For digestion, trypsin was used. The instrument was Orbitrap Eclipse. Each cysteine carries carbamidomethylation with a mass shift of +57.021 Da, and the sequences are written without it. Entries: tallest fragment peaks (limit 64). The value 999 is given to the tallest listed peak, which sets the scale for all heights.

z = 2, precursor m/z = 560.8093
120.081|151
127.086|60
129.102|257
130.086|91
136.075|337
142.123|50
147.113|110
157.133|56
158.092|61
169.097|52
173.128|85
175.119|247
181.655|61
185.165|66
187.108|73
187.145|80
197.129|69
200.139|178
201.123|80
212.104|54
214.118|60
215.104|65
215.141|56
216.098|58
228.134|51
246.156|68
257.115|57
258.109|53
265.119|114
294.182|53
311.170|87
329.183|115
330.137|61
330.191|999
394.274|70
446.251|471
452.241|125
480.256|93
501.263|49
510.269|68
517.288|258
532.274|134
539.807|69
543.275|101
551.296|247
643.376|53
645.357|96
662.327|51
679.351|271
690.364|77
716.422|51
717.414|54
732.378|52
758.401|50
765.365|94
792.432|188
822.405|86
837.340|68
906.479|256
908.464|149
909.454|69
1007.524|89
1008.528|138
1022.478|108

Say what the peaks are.
120.081: imm F, 158.092: y1-NH3, 175.119: y1, 187.145: a2, 197.129: b2-H2O, 215.141: b2, 311.170: b3-H2O, 329.183: b3, 480.256: y4, 551.296: y5, 662.327: y6-NH3, 679.351: y6, 792.432: y7, 906.479: y8, 1007.524: y9

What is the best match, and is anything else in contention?
ITNLQAASFR, probability 99%

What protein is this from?
Ribonuclease VapC11 (vapC11, P9WFA5), residues 125 to 134.

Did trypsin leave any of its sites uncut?
No.